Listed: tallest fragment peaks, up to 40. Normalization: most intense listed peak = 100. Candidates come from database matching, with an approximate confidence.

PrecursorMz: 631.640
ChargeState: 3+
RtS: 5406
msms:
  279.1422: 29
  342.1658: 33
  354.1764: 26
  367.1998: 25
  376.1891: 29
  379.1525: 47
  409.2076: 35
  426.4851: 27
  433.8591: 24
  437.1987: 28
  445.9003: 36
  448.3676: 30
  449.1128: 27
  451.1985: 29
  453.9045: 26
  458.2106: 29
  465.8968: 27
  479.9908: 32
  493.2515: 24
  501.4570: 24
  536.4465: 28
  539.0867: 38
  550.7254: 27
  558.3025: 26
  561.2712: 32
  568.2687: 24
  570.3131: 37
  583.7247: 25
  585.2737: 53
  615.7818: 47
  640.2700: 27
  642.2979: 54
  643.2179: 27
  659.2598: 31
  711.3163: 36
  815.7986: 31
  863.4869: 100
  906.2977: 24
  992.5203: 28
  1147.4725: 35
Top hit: SGHGFVGC(cam)VEDLLIDFK - 90%
Mods: carbamidomethylation on C8
Elemental formula: C85H129N21O26S
Theoretical neutral mass: 1891.9138 Da
Bonds covered: 5 of 16
Precursor neutral mass: 1891.898 Da
Ions assigned: 409.2076: y3 | 863.4869: y7 | 992.5203: y8 | 585.2737: b6 | 642.2979: b7 | 451.1985: b9++

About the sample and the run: Enzyme: trypsin. Measured on timsTOF Pro.